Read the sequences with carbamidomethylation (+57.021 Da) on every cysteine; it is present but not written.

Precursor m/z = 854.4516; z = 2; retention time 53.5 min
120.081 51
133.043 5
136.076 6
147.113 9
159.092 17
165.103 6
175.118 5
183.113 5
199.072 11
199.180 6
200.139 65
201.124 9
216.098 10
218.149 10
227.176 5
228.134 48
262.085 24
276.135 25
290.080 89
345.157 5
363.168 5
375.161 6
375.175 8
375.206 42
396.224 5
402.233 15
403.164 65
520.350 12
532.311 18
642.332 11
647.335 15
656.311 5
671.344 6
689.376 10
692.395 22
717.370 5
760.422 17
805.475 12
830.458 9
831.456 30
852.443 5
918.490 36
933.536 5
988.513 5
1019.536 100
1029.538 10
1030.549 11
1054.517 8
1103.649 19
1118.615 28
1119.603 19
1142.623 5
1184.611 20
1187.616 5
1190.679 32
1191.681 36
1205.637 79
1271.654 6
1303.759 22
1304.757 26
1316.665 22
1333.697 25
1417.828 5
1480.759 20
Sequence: NLFQSVTSALDNSLAK
Conf.: 99%
Modified residues: none | Chemical formula: C74H122N20O26 | Mass error: +2.8 ppm | Cleavages seen: 12 of 15 | Residues whose order the peaks leave open: N1-L2, N12-L14
Peak annotations:
120.08 immonium F
147.11 y1
200.14 a2
201.12 y2-NH3
216.10 internal QS
218.15 y2
228.13 b2
276.14 internal FQ
345.16 internal FQS-H2O
363.17 internal FQS
375.21 b3
532.31 y5
647.34 y6
671.34 b6-H2O
760.42 y7
831.46 y8
918.49 y9
1019.54 y10
1118.62 y11
1187.62 y12-H2O
1205.64 y12
1316.67 y13-NH3
1333.70 y13
1480.76 y14

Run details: organism=Homo sapiens. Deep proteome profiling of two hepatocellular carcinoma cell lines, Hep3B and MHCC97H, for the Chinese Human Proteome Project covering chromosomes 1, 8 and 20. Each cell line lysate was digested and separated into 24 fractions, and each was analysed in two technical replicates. Conditions of this sample: run type: fraction series; strain: Hep3B; material: cells; health: hepatocellular carcinoma; method: Q Exactive, data-dependent LC-MS/MS; fraction: fraction 17. Acquired with HCD fragmentation.